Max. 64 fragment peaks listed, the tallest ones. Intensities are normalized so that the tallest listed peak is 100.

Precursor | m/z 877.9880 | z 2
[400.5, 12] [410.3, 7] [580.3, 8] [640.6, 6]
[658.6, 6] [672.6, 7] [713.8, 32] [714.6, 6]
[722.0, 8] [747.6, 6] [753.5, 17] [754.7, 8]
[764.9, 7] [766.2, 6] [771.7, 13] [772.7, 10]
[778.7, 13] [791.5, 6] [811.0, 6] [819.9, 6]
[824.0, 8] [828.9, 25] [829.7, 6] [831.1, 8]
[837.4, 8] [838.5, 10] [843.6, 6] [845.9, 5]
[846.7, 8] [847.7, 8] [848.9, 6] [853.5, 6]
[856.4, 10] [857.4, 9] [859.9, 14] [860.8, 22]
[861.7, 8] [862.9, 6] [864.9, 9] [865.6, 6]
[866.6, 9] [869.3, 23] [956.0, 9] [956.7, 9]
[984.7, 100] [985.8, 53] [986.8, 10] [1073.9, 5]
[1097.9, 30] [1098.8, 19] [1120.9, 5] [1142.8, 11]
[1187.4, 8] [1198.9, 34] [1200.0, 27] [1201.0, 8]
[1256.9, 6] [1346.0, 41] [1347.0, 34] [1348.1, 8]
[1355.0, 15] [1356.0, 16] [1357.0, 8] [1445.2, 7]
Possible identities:
1. VPNVFTLPNDTLLSPK | 90%
Mods: none
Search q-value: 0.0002
Organism: Selaginella moellendorffii
Neutral mass: 1753.961 Da
Stretches of unproven order: P2-V4, P8-K16
Fragment ions: 984.7 = y9, 985.8 = y9 isotope, 1346.0 = y12, 1198.9 = y11, 1347.0 = y12 isotope, 1097.9 = y10, 1200.0 = y11 isotope, 828.9 = y15^2+, 869.3 = p-H2O^2+, 1098.8 = y10 isotope, 753.5 = b7-H2O, 771.7 = b7

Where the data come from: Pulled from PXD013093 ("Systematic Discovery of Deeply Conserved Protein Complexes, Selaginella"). The material is from Selaginella moellendorffii. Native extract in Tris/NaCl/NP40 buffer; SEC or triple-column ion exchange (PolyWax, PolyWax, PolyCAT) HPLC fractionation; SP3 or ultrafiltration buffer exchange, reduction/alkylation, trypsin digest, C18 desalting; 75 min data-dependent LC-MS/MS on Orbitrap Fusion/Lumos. Sample details: run type: fraction series; material: green tissue; extract: native protein extract, size exclusion chromatography; fraction: SEC fraction 04. Protease for the digest: trypsin. The instrument used was Orbitrap Fusion Lumos. The fragment scans are low resolution (about ±0.5 m/z).